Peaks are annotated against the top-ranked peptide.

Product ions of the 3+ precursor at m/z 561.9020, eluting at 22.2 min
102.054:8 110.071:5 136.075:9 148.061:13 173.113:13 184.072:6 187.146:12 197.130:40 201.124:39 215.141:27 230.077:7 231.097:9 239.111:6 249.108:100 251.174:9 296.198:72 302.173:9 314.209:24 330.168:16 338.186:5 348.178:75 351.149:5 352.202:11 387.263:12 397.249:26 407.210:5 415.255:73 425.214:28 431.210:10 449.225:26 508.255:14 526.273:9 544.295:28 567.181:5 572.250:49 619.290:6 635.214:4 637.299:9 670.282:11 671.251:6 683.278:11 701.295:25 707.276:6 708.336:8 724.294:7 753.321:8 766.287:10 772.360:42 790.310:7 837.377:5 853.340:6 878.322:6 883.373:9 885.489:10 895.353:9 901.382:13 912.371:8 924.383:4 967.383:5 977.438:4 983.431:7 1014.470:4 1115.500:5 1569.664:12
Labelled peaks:
  338.186 y(2) +YR
  425.214 y(3) +S
  572.250 y(4) +M[Oxidation]
  701.295 y(5) +E
  351.149 y(5)++
  901.382 y(7) +EA
  1014.470 y(8) +L
  1115.500 y(9) +T
  1569.664 y(13)
  230.077 b(2) +ND
  912.371 b(8)
  407.210 y(3)-H2O
  508.255 y(4)-CH4SO
  637.299 y(5)-CH4SO
  683.278 y(5)-H2O
  708.336 y(6)-CH4SO
  837.377 y(7)-CH4SO
  883.373 y(7)-H2O
  766.287 b(7)-NH3
  895.353 b(8)-NH3
  110.071 imm H
  136.075 imm Y
Leading candidate: NDDSHTLEAEM[Oxidation]SYR [confident]
Modified residues: oxidation on M11
Theoretical neutral mass: 1682.6842 Da
Precursor error: -0.0 ppm
Explained intensity: 24%
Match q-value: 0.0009
Protein match: TSGP4 (M9W8K9)
Location: 57-70
Protein's organism: Ornithodoros moubata
Stretches of unproven order: D3-H5, Y13-R14

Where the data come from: Biological source: Ornithodoros moubata. Sample conditions: material: saliva; time: adult. Enzyme: trypsin. Spectrometer: TripleTOF 6600.